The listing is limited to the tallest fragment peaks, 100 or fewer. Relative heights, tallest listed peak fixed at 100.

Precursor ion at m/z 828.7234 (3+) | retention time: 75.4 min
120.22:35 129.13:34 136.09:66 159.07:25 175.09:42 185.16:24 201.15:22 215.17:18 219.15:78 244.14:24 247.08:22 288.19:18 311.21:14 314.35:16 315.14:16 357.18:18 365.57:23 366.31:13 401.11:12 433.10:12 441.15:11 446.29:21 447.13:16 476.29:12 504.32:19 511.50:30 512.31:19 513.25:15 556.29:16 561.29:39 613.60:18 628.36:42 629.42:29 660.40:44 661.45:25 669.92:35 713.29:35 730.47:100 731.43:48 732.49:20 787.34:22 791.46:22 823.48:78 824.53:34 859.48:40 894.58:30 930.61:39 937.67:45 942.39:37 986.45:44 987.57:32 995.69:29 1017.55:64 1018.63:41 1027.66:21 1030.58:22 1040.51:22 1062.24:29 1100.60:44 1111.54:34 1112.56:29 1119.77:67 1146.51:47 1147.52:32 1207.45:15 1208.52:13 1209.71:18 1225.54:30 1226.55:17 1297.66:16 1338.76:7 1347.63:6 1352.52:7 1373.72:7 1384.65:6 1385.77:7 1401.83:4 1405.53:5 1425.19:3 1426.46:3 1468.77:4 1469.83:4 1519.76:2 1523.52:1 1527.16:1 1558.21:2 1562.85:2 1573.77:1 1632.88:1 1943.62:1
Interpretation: LGPQDSDPTEANLESAEPELCIR (confidence 98%)
Modified residues: none
Share of listed intensity explained: 35%
Cleavages seen: 13 of 22
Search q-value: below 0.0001
Protein: Inverted formin-2 (Inf2, Q0GNC1)
Location: 18-40
Organism: Mus musculus
Observed mass: 2483.148 Da
Residues the ladder does not order: L1-D7, P8-T9, P18-E19, L20-C21
Fragment annotation: 175.09 [y1] | 288.19 [y2] | 504.32 [y4] | 556.29 [b11²⁺] | 613.60 [b12²⁺] | 669.92 [b13²⁺] | 713.29 [b7] | 730.47 [y6] | 731.43 [y6 isotope] | 787.34 [y14²⁺] | 859.48 [y7] | 930.61 [y8] | 1017.55 [y9] | 1018.63 [y9 isotope] | 1040.51 [b10] | 1111.54 [b11] | 1112.56 [b11 isotope] | 1146.51 [y10] | 1147.52 [y10 isotope] | 1225.54 [b12] | 1226.55 [b12 isotope] | 1338.76 [b13] | 1373.72 [y12] | 1573.77 [y14]

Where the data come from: The sample analysed here came from Mus musculus. Recorded for this sample: strain: TX1072 female embryonic stem cell line or derived clone; material: embryonic stem cell nuclear extract; extract: anti-FLAG immunoprecipitation, on-bead digest. Enzyme used for proteolysis: trypsin. The measurements used Orbitrap Fusion as the mass spectrometer and HCD for fragmentation. The fragment scans are low resolution (about ±0.5 m/z).